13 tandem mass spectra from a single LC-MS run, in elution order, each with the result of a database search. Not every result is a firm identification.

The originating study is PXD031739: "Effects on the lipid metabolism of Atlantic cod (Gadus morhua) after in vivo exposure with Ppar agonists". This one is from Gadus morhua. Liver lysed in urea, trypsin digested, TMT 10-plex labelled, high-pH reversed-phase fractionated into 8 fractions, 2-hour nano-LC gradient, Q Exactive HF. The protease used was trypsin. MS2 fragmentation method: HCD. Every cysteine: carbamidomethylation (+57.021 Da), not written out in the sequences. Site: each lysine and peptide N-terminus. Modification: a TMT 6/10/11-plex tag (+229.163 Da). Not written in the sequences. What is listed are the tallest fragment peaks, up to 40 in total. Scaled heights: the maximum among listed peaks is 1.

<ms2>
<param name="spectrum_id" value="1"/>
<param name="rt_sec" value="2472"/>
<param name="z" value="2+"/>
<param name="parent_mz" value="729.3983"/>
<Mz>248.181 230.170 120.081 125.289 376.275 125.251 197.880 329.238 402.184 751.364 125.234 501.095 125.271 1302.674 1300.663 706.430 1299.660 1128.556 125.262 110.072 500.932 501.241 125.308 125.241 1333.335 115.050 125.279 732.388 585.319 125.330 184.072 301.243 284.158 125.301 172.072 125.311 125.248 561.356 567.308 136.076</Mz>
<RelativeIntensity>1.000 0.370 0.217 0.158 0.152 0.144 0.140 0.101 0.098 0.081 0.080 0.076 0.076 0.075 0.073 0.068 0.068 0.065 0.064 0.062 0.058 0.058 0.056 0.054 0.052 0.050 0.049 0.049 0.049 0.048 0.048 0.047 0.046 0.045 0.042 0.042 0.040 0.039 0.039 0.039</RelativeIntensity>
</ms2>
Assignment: VFCDQTTK selected as M+1 [very low]
Observed mass: 1456.782 Da (M+1 peak)
Peak labels: {"230.170": "cleaved tag", "120.081": "Imm-F", "376.275": "y1", "329.238": "b1", "751.364": "b4", "706.430": "y4", "1128.556": "y7", "301.243": "a1"}

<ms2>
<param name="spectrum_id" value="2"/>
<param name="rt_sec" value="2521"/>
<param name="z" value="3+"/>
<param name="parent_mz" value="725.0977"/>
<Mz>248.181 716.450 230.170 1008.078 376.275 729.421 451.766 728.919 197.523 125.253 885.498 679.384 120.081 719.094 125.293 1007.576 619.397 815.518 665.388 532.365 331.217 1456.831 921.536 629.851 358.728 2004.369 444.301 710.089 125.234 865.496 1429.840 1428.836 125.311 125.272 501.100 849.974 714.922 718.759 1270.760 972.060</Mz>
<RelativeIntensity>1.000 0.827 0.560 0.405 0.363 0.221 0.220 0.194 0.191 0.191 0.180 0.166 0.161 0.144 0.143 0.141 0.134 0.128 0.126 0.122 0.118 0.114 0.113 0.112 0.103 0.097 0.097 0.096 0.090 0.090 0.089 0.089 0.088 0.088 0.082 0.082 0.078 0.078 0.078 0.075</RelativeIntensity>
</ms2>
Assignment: TLASSGRPTASVVPSGVK selected as M+1 [very high]
Observed mass: 2172.271 Da (M+1 peak)
Peak labels: {"716.450": "y5", "230.170": "cleaved tag", "376.275": "y1", "729.421": "b13²⁺ M+1", "451.766": "b7²⁺", "728.919": "b13²⁺", "885.498": "b7-NH3", "679.384": "b12²⁺", "719.094": "precursor-NH3³⁺", "619.397": "y4", "815.518": "y6", "532.365": "y3", "331.217": "b1", "1456.831": "b13", "921.536": "y17²⁺", "629.851": "b11²⁺", "358.728": "y5²⁺", "444.301": "b2", "1429.840": "a13 M+1", "1428.836": "a13", "718.759": "precursor-H2O³⁺", "1270.760": "y11"}

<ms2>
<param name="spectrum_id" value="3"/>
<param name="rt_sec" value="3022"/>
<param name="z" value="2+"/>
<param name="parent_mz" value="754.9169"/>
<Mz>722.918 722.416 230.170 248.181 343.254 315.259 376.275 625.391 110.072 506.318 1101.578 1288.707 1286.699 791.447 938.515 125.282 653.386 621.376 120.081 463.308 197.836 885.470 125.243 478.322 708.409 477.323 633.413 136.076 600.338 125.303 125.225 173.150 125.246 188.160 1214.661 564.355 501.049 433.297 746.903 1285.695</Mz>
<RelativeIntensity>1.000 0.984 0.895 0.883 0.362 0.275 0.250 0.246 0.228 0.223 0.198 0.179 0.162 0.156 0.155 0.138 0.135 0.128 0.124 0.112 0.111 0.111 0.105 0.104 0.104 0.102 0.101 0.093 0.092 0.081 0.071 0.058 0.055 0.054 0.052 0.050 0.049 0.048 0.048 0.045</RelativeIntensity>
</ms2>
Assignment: IYFM[+15.9949]SGTSK selected as M+1 [very high]
Observed mass: 1507.819 Da (M+1 peak)
Peak labels: {"722.918": "precursor-CH4SO²⁺ M+1", "722.416": "precursor-CH4SO²⁺", "230.170": "cleaved tag", "343.254": "b1", "315.259": "a1", "376.275": "y1", "625.391": "a3", "506.318": "b2", "1101.578": "y8-CH4SO", "791.447": "y6-CH4SO", "938.515": "y7-CH4SO", "653.386": "b3", "621.376": "y4", "120.081": "Imm-F", "463.308": "y2", "478.322": "a2", "708.409": "y5", "136.076": "Imm-Y", "564.355": "y3"}

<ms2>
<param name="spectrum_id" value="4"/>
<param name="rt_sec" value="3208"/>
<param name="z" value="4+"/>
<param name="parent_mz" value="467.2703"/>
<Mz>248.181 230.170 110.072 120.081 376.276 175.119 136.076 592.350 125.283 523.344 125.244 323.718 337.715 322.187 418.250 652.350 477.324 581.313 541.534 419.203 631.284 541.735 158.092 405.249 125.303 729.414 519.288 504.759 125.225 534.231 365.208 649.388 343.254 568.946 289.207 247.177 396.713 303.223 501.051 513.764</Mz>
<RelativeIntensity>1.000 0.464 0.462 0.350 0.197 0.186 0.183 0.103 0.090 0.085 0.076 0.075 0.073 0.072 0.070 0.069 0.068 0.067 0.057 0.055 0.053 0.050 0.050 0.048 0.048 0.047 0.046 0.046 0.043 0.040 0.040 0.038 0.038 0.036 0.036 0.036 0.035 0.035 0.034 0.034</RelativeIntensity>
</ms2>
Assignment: STYAALSVLHSEK selected as M+2 [very high]
Observed mass: 1865.052 Da (M+2 peak)
Peak labels: {"230.170": "cleaved tag", "110.072": "Imm-H", "376.276": "y1", "136.076": "Imm-Y", "592.350": "y3", "418.250": "b2", "652.350": "b4", "581.313": "b3", "729.414": "y4", "365.208": "y4²⁺", "289.207": "a1"}

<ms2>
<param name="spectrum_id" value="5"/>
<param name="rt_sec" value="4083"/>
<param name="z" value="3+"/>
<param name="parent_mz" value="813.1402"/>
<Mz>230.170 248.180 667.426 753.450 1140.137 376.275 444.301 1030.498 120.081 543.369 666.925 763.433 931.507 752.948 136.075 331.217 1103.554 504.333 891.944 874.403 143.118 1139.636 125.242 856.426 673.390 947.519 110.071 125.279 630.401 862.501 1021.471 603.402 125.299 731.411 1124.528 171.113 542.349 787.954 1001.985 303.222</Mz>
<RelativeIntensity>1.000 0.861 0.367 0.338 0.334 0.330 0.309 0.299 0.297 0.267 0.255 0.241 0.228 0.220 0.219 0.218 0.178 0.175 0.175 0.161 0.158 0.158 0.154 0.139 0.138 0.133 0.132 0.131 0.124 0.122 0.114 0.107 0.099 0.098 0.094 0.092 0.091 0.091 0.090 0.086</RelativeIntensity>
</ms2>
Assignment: TLVSWDGDKLVCVQK selected as M+2 [very high]
Observed mass: 2436.399 Da (M+2 peak)
Peak labels: {"230.170": "cleaved tag", "667.426": "y7²⁺ M+1", "753.450": "y9²⁺ M+1", "376.275": "y1", "444.301": "b2", "543.369": "b3", "666.925": "y7²⁺", "763.433": "y4", "931.507": "b6", "752.948": "y9²⁺", "331.217": "b1", "1103.554": "b8", "504.333": "y2", "630.401": "b4", "862.501": "y5", "603.402": "y3", "303.222": "a1"}

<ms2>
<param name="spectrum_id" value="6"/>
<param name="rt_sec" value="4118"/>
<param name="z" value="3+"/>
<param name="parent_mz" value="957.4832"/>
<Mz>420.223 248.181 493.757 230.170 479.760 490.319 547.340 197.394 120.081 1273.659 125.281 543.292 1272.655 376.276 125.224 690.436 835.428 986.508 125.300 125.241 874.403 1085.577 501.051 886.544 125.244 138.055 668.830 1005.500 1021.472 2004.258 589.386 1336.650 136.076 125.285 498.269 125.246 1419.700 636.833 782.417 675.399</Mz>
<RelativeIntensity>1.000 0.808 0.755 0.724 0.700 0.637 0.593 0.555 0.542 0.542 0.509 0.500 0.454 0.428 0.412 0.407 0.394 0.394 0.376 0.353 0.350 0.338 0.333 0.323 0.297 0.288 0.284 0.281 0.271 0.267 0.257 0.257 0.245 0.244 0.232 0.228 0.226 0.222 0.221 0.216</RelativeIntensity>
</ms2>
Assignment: MHGINGFVYGNLPGLSM[+15.9949]CQGNK selected as M+2 [high]; or MHGINGFVYGNLP[+15.9949]GLSMCQGNK selected as M+2 [very low]
The peaks do not settle the modification site.
Observed mass: 2869.428 Da (M+2 peak)
Peak labels for the leading candidate: {"420.223": "b6²⁺", "493.757": "b7²⁺", "230.170": "cleaved tag", "490.319": "y2", "547.340": "y3", "120.081": "Imm-F", "1273.659": "y10-CH4SO M+1", "543.292": "b8²⁺", "1272.655": "y10-CH4SO", "376.276": "y1", "835.428": "y5", "986.508": "b7", "1085.577": "b8", "668.830": "y10²⁺", "1005.500": "y7-CH4SO", "1336.650": "y10", "136.076": "Imm-Y", "498.269": "b2", "1419.700": "b11", "636.833": "y10-CH4SO²⁺", "782.417": "b5", "675.399": "y4"}

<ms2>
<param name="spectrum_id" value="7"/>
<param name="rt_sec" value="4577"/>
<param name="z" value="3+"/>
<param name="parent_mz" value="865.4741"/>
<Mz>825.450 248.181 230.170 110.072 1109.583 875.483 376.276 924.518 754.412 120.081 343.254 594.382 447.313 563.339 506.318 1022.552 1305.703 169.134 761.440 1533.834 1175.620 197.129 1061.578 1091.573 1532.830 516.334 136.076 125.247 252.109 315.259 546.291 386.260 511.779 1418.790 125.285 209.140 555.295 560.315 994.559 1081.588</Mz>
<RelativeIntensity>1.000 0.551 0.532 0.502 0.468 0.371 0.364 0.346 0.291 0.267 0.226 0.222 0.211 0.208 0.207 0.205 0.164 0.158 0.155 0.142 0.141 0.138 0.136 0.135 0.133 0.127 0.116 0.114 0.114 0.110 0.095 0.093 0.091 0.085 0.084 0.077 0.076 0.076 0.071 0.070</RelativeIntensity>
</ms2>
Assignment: LYGPTNFSPVINHVACFAK selected as M+1 [very high]
Observed mass: 2593.400 Da (M+1 peak)
Peak labels: {"825.450": "y5", "230.170": "cleaved tag", "110.072": "Imm-H", "1109.583": "b8", "875.483": "b6", "376.276": "y1", "924.518": "y6", "754.412": "y4", "120.081": "Imm-F", "343.254": "b1", "594.382": "y3", "447.313": "y2", "563.339": "b3", "506.318": "b2", "1022.552": "b7", "1305.703": "b10", "169.134": "internal PV-CO", "761.440": "b5", "1533.834": "b12 M+1", "1175.620": "y8", "197.129": "internal PV", "1061.578": "y7", "1091.573": "b8-H2O", "1532.830": "b12", "136.076": "Imm-Y", "252.109": "internal NH", "315.259": "a1", "1418.790": "b11", "994.559": "a7", "1081.588": "a8"}

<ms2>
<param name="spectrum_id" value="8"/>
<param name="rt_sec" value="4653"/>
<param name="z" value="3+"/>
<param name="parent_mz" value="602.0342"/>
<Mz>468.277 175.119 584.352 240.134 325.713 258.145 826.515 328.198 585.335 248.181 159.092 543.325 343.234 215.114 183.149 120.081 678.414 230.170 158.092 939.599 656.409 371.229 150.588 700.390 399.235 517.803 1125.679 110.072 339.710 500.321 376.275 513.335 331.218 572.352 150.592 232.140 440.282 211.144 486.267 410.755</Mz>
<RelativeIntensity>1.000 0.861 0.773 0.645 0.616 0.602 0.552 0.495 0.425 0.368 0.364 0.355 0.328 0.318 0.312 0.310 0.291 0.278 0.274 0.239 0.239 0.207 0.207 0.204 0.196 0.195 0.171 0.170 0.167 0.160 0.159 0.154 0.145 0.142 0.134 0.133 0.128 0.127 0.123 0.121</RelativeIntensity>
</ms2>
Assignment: THPLWLGLLGPTLR selected as M+1 [very high]
Observed mass: 1803.081 Da (M+1 peak)
Peak labels: {"468.277": "b2", "175.119": "y1", "826.515": "y8", "159.092": "Imm-W", "543.325": "y5", "183.149": "internal PL-CO", "678.414": "b4", "230.170": "cleaved tag", "158.092": "y1-NH3", "939.599": "y9", "656.409": "y6", "517.803": "b7²⁺", "1125.679": "y10", "110.072": "Imm-H", "339.710": "b4²⁺", "331.218": "b1", "440.282": "a2", "211.144": "internal PL"}

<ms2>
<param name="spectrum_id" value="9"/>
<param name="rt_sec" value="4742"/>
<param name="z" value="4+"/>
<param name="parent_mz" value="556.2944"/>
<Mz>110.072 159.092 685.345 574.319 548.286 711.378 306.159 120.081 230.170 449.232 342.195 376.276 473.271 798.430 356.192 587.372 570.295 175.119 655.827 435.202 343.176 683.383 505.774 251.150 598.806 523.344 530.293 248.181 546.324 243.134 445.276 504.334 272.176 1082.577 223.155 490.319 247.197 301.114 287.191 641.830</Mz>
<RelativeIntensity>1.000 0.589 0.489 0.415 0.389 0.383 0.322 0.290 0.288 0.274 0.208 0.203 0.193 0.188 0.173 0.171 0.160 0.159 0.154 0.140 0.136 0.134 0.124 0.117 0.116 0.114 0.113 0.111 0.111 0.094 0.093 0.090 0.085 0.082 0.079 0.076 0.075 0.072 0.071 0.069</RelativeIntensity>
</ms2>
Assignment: GWTHWLEGNLLHLEMR selected as M+1 [very high]
Observed mass: 2221.148 Da (M+1 peak)
Peak labels: {"110.072": "Imm-H", "159.092": "Imm-W", "685.345": "y5", "574.319": "b3", "548.286": "y4", "711.378": "b4", "306.159": "y2", "230.170": "cleaved tag", "449.232": "b5²⁺", "473.271": "b2", "798.430": "y6", "356.192": "b4²⁺", "570.295": "b7²⁺", "175.119": "y1", "655.827": "b9²⁺", "435.202": "y3", "343.176": "y5²⁺", "683.383": "a4", "505.774": "b6²⁺", "251.150": "internal LH", "598.806": "b8²⁺", "546.324": "a3", "243.134": "internal LE", "445.276": "a2", "1082.577": "y9", "223.155": "internal LH-CO", "301.114": "internal EGN", "287.191": "b1"}

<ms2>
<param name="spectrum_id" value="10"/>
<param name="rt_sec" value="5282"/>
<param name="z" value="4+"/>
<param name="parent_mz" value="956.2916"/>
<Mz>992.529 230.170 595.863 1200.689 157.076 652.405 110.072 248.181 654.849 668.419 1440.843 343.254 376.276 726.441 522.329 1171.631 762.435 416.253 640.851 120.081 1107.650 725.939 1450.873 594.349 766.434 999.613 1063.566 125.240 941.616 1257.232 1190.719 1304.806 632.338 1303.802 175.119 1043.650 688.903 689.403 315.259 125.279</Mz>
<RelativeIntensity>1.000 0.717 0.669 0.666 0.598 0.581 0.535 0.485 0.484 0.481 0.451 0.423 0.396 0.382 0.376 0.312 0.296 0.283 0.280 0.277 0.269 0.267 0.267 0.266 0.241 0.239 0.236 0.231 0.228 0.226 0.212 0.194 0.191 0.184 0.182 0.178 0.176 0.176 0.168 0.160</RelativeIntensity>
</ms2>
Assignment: LPLDFQNNHIWTDVTKPTSVDVLLTNLIR selected as M+1 [high]
Observed mass: 3821.137 Da (M+1 peak)
Peak labels: {"230.170": "cleaved tag", "1200.689": "y19²⁺", "110.072": "Imm-H", "654.849": "b9²⁺", "668.419": "b4", "1440.843": "y13", "343.254": "b1", "1171.631": "b8", "120.081": "Imm-F", "1107.650": "y18²⁺", "999.613": "y16²⁺", "941.616": "y8", "1257.232": "y20²⁺", "175.119": "y1", "315.259": "a1"}

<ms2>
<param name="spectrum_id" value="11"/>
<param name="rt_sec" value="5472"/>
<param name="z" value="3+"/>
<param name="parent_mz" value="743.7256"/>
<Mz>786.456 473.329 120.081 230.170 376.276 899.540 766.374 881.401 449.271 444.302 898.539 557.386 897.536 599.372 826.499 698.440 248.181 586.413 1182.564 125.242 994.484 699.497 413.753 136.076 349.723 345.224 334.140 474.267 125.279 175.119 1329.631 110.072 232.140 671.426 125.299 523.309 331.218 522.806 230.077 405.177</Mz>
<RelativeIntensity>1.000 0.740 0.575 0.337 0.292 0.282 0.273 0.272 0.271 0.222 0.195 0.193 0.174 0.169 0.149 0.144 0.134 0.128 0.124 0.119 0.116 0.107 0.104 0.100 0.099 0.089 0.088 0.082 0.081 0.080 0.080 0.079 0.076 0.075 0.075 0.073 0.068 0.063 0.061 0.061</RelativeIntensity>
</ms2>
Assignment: TIINDIFSTLDYEEIGR selected as M+1 [very high]
Observed mass: 2228.155 Da (M+1 peak)
Peak labels: {"786.456": "b5", "120.081": "Imm-F", "230.170": "cleaved tag", "899.540": "b6", "766.374": "y6", "881.401": "y7", "444.302": "b2", "557.386": "b3", "1182.564": "y10", "994.484": "y8", "136.076": "Imm-Y", "345.224": "y3", "474.267": "y4", "175.119": "y1", "1329.631": "y11", "232.140": "y2", "671.426": "b4", "331.218": "b1", "230.077": "internal ND"}

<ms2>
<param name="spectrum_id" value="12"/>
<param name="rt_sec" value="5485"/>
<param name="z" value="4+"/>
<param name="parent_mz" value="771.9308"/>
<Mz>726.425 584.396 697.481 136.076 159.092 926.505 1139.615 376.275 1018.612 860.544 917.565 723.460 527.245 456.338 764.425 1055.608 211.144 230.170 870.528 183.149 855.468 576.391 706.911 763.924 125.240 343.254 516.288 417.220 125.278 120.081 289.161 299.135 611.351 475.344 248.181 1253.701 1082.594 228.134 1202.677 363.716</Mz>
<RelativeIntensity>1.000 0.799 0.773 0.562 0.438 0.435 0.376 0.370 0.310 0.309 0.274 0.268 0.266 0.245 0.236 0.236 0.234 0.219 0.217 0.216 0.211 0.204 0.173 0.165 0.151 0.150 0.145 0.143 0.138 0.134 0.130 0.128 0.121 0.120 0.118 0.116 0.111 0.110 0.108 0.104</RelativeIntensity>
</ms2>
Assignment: LLQLYGTPSNIDVWLGGVAEPLVQGGR selected as M+3 [high]
Observed mass: 3083.694 Da (M+3 peak)
Peak labels: {"726.425": "y7", "584.396": "b3", "697.481": "b4", "136.076": "Imm-Y", "159.092": "Imm-W", "926.505": "y9", "1139.615": "y12", "1018.612": "b7", "860.544": "b5", "917.565": "b6", "527.245": "internal PSNID", "456.338": "b2", "211.144": "internal PL", "230.170": "cleaved tag", "183.149": "internal PL-CO", "855.468": "y8", "343.254": "b1", "516.288": "y5", "417.220": "y4", "289.161": "y3", "299.135": "internal PSN", "1082.594": "y11", "228.134": "internal NI", "363.716": "y7²⁺"}

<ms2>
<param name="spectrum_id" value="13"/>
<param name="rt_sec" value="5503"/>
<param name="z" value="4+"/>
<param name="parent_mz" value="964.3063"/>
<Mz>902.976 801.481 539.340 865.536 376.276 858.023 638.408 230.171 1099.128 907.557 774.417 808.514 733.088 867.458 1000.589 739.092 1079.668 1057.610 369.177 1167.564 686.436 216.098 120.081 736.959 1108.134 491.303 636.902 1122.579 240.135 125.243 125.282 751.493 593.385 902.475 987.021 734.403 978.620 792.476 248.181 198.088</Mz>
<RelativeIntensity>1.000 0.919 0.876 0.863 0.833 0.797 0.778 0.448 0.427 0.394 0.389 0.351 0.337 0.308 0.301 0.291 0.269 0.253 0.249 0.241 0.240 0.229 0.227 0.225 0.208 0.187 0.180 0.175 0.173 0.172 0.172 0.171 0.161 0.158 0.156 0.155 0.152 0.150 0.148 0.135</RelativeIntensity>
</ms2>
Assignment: VSLKGIESVTELVDANTIVNTMTLGGIVYK selected as M+2 [high]; or VSLKGIESVTELVDANTIVN[+0.9840]TMTLGGIVYK selected as M+1 [very low]
A deamidated peptide is hard to tell from a heavier isotope of the unmodified one.
Observed mass: 3853.196 Da (M+2 peak)
Peak labels for the leading candidate: {"801.481": "b11²⁺", "539.340": "y2", "865.536": "y6", "376.276": "y1", "858.023": "b12²⁺", "638.408": "y3", "230.171": "cleaved tag", "1099.128": "b17-H2O²⁺", "907.557": "b13²⁺", "808.514": "y5", "1000.589": "b15²⁺", "1079.668": "y8", "1057.610": "b16²⁺", "686.436": "b9²⁺", "216.098": "internal NT", "736.959": "b10²⁺", "1108.134": "b17²⁺", "636.902": "b8²⁺", "751.493": "y4", "593.385": "b7²⁺", "978.620": "y7", "792.476": "b11-H2O²⁺", "198.088": "internal NT-H2O"}